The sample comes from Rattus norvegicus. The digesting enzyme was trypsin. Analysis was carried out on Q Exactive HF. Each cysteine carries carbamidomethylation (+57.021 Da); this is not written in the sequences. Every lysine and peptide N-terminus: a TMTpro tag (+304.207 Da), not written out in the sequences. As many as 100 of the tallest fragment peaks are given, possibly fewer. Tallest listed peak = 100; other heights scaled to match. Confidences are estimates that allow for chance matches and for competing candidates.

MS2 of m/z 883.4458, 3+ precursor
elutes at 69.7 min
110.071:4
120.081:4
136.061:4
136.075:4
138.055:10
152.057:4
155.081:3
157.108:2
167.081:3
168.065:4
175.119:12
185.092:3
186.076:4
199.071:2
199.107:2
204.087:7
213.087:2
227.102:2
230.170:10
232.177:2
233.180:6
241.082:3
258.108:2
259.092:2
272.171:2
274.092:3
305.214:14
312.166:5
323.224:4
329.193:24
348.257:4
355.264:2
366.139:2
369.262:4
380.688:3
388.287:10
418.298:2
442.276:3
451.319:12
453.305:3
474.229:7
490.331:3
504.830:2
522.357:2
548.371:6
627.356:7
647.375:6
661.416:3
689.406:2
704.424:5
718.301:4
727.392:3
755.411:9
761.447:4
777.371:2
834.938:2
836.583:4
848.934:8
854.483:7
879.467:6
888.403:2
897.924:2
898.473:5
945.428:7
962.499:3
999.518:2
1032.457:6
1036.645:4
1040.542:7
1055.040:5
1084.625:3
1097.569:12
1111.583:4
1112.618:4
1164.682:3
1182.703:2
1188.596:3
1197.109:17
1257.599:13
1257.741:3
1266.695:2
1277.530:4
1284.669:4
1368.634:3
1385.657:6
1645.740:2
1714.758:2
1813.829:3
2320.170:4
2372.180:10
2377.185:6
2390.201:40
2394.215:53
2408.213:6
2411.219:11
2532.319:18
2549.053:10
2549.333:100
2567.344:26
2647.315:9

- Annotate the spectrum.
  - y3, 329.193
- tag ion, 305.214
- y12, 1257.599
- y11, 1097.569
- y1, 175.119
- y7, 755.411
- b10-H3PO4^2, 848.934
- y8, 854.483
- y6, 627.356
- y10, 1040.542
- y13, 1385.657
- b6-H3PO4^2, 647.375
- b14-H3PO4^2, 1055.040
- b11-H3PO4^2, 898.473
- y3-NH3, 312.166
- b4-H3PO4, 1036.645
- b2, 836.583
- b1^2, 369.262
- b15-H3PO4^2, 1111.583
- b7-H3PO4^2, 727.392
- b12-H3PO4^2, 962.499
- y4, 442.276
- y17-H3PO4, 1813.829
- y13-NH3, 1368.634
- b3-H3PO4^2, 453.305
- b10^2, 897.924
- y1-H2O, 157.108
- y16-H3PO4, 1714.758
- y15, 1645.740

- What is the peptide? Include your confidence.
  KVS[Phospho]MEQCGGEVQGQIPGR (99%)

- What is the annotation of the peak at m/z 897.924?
  Identity of m/z 897.924: b10^2 - the first 10 residues (KVSMEQCGGE), charge 2+.

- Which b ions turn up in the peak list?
  b1, b2 and b10.

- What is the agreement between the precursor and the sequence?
  theoretical_mz=883.4442; error=+1.8 ppm.

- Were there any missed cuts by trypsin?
  After K1; 1 in total.